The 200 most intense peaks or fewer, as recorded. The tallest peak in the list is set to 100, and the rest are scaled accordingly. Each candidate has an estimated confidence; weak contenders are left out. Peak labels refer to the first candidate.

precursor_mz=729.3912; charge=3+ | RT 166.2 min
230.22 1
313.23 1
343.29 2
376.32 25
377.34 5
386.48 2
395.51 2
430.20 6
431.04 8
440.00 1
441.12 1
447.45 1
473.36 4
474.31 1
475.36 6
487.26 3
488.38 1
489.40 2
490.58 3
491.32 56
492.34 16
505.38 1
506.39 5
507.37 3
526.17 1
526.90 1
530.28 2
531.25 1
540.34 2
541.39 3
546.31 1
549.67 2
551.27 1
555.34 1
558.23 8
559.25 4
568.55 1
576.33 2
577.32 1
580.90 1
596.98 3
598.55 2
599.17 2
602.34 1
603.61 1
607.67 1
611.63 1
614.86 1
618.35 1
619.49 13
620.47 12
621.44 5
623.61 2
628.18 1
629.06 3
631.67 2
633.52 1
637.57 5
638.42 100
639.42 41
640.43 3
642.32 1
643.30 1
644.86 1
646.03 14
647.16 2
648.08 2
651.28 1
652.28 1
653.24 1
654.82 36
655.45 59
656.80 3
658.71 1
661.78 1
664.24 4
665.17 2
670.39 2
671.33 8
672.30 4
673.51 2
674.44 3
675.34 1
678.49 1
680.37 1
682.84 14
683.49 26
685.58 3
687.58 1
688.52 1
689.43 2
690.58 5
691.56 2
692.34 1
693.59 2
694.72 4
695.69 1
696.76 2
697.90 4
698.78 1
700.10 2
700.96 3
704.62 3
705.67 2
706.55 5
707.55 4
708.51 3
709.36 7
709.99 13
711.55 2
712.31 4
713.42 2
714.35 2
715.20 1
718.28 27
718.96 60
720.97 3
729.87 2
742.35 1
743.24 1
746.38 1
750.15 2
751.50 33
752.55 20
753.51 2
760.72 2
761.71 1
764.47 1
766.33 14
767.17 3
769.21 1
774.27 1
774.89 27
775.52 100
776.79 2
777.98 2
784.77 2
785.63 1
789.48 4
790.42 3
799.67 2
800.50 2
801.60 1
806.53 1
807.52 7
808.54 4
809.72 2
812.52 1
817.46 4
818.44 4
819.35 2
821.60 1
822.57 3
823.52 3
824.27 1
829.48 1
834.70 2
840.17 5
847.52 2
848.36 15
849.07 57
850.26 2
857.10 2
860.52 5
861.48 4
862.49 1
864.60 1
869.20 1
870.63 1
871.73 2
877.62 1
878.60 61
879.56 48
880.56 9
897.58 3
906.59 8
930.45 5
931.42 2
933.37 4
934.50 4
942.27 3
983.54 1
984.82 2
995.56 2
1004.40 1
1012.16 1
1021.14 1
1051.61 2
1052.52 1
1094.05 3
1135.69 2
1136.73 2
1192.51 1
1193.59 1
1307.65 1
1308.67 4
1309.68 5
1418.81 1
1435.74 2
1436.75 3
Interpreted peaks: 376.32 y1 | 377.34 y1 iso1 | 473.36 y2-H2O | 474.31 y2-H2O iso1 | 491.32 y2 | 492.34 y2 iso1 | 506.39 b2 | 619.49 b3 | 638.42 y3 | 639.42 y3 iso1 | 646.03 y10-H2O++ or b10-NH3++ | 654.82 y10++ or b10++ | 682.84 b11++ | 690.58 y11++ | 706.55 b4 | 718.28 b12++ | 751.50 y4 | 752.55 y4 iso1 | 766.33 b13-H2O++ or b13-NH3++ | 774.89 b13++ | 789.48 b5-H2O | 807.52 b5 | 808.54 b5 iso1 | 822.57 y5 | 848.36 b14++ | 860.52 b6-H2O | 878.60 b6 | 879.56 y6 | 880.56 y6 iso1 | 1051.61 y8 | 1052.52 y8 iso1 | 1135.69 b8 | 1308.67 y10
Best hit: [+229.1629]-LYISTAPC[+57.0215]GDGALFDK[+229.1629] (confident)
Mods: a TMT 6/10/11-plex tag on the N-terminus, carbamidomethylation on C8 and a TMT 6/10/11-plex tag on K16
Molecular formula: C93[13C]8H158N20[15N]2O29S
Calculated monoisotopic mass: 2185.1495 Da
Species: Homo sapiens
Termini: one end was not made by the enzyme

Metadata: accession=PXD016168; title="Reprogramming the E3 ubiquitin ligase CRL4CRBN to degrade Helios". This sample is of Homo sapiens origin. Experimental condition: run type: fraction series; strain: Jurkat; material: cells; health: T-cell acute lymphoblastic leukemia cell line; time: 4 hours; tmt channels: vehicle (DMSO) x3, ALV1 1 µM, ALV2 1 µM; fraction: 23. Digestion enzyme: trypsin. Instrument: Orbitrap Fusion Lumos; fragmentation: CID. Fragments were measured at unit resolution, so match them within 0.5 m/z.